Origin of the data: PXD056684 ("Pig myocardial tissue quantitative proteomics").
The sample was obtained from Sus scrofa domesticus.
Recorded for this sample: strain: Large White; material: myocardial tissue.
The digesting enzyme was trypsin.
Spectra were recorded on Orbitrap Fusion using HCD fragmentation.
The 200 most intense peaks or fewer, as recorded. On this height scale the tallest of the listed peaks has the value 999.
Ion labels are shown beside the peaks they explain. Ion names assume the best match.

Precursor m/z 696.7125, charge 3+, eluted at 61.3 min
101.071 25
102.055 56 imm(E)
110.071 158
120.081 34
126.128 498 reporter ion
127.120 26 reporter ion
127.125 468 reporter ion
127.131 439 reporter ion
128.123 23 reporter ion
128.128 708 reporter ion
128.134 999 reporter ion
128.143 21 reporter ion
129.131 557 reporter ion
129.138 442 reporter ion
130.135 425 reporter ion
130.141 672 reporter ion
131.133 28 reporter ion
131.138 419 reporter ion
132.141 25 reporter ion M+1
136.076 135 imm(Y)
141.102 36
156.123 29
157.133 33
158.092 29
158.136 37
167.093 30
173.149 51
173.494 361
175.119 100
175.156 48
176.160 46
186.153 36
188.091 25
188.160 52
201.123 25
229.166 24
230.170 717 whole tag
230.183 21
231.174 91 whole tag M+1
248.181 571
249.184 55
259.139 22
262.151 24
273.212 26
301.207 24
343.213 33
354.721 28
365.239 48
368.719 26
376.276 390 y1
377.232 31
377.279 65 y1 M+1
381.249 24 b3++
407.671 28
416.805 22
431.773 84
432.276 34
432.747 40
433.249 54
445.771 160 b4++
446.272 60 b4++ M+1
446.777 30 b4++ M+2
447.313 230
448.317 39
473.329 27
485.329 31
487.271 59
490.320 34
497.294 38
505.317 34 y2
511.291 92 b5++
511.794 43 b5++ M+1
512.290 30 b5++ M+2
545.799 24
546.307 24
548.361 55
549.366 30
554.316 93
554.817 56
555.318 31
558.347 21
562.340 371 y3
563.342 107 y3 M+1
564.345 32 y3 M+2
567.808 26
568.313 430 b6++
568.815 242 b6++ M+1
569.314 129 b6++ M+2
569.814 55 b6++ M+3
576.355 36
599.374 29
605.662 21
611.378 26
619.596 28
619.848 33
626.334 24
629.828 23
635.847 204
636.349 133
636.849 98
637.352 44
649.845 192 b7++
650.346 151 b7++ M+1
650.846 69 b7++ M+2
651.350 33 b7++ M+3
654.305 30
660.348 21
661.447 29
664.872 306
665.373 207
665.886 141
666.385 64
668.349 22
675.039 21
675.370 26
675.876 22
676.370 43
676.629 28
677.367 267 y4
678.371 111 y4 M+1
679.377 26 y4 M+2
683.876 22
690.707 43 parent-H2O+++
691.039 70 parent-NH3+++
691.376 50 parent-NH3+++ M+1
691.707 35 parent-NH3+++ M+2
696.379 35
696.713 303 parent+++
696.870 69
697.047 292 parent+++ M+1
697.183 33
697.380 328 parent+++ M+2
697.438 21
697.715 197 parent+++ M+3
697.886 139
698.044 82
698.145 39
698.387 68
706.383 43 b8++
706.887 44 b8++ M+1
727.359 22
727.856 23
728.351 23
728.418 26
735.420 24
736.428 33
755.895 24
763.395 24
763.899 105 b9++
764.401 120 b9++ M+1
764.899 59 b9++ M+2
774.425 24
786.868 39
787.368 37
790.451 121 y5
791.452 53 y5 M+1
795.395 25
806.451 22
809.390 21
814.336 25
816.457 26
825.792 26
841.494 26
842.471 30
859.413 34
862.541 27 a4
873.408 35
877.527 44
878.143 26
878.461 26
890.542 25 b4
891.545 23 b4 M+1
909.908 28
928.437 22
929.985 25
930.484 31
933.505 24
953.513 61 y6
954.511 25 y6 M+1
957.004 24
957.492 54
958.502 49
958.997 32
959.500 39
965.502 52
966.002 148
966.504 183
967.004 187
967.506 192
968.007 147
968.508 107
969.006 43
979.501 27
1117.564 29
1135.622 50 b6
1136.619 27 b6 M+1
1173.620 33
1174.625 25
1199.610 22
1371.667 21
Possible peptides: {"[+229.1629]-SK[+229.1629]SEMNYIDGEK[+229.1629]": "secure, 99%"}
Mods: a TMT 6/10/11-plex tag on the N-terminus, a TMT 6/10/11-plex tag on K2 and a TMT 6/10/11-plex tag on K12
Formula: C82[13C]12H153N18[15N]3O29S
Cleavages seen: 9 of 11
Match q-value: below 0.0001
Measured neutral mass: 2087.116 Da
Order not fixed by the main ion series: S1-S3